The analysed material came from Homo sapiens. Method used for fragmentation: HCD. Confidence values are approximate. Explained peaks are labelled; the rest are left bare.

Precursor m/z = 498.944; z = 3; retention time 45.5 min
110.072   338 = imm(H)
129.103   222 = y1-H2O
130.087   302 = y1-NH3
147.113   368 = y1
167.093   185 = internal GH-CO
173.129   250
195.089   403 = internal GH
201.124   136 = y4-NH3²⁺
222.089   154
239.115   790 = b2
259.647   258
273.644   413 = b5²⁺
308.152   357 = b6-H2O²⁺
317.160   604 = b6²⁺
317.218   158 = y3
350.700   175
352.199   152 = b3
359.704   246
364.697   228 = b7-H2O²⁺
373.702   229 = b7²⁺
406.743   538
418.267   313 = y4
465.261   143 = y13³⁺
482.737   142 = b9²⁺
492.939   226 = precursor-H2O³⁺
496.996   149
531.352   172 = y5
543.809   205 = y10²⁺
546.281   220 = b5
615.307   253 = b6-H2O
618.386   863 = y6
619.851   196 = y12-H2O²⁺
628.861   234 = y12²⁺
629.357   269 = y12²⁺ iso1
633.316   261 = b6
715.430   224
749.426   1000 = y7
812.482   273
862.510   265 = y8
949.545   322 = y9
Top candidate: THLGHSLMSLTGLK - very high
Modified residues: none | Share of listed intensity explained: 81% | Bonds covered: 12 of 13 | Protein match: Centrosomal protein of 72 kDa (CEP72, Q9P209) | Precursor neutral mass: 1493.810 Da | Residues the ladder does not order: G12-L13